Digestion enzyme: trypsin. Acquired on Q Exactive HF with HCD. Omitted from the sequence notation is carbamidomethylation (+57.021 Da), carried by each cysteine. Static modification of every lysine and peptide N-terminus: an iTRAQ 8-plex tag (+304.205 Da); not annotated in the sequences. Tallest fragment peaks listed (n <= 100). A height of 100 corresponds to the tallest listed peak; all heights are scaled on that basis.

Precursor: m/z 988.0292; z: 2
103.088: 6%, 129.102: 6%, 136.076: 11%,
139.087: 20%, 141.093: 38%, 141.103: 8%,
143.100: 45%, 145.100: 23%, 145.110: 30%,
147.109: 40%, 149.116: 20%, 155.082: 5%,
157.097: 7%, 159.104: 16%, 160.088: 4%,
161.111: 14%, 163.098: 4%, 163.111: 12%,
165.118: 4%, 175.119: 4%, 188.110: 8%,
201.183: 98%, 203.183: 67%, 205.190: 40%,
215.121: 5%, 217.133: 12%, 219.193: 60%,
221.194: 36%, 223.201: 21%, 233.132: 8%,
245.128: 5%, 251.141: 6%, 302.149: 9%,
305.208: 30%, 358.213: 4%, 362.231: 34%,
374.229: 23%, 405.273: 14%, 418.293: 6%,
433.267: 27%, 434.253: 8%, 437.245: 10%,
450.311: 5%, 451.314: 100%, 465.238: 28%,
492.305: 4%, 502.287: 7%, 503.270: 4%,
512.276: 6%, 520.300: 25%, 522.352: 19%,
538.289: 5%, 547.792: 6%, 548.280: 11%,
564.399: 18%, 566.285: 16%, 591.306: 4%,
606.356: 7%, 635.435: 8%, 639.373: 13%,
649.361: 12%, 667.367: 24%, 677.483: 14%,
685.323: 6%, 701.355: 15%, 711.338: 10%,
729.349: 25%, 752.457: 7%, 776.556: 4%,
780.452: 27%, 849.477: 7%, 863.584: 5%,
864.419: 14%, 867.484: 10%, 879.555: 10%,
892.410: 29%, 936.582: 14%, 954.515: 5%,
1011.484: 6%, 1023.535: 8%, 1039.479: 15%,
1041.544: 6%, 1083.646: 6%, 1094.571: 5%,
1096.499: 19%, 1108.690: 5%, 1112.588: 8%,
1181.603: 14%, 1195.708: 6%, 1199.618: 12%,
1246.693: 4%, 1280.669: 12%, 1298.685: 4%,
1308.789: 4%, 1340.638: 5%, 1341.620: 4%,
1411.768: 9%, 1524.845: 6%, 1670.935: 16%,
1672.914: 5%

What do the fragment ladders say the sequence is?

Given a precursor m/z of 988.0292 and a charge of 2+, the neutral mass equals 1974.044 Da.

Starting from water plus a proton (19.018), the y series reads from the C-terminus:
y1 451.314: +432.296 = K(+304.21)
y2 522.352: +71.038 = A
y3 635.435: +113.083 = L/I
y5 879.555: +244.120 = perhaps F + P, or L/I + M (order unknown)
y6 936.582: +57.027 = G
y7 1083.646: +147.064 = F
Delta mass, final y ion to intact peptide (MH+): 891.41 = unidentified residues

b series, read from the N-terminus, starting from a proton (1.007):
b1 465.238: +464.231 = C(+57.02) with the terminal +304.21
b2 566.285: +101.047 = T
b3 729.349: +163.064 = Y
b4 892.410: +163.061 = Y
b5 1039.479: +147.069 = F
b6 1096.499: +57.020 = G

Partial sequence: CTYYFG[244.120]LAK. Each L may be isoleucine.

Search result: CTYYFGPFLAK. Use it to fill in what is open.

244.120 Da is PF, whose residues add up to 244.121.
The peptide's calculated mass is 1974.053 Da.

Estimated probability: 0.99
Fragment matches: 136.076: imm(Y), 302.149: int FGP, 305.208: tag ion, 437.245: a1, 451.314: y1, 465.238: b1, 522.352: y2, 538.289: a2, 548.280: b2-H2O, 566.285: b2, 635.435: y3, 701.355: a3, 711.338: b3-H2O, 729.349: b3, 864.419: a4, 879.555: y5, 892.410: b4, 936.582: y6, 1011.484: a5, 1039.479: b5, 1083.646: y7, 1096.499: b6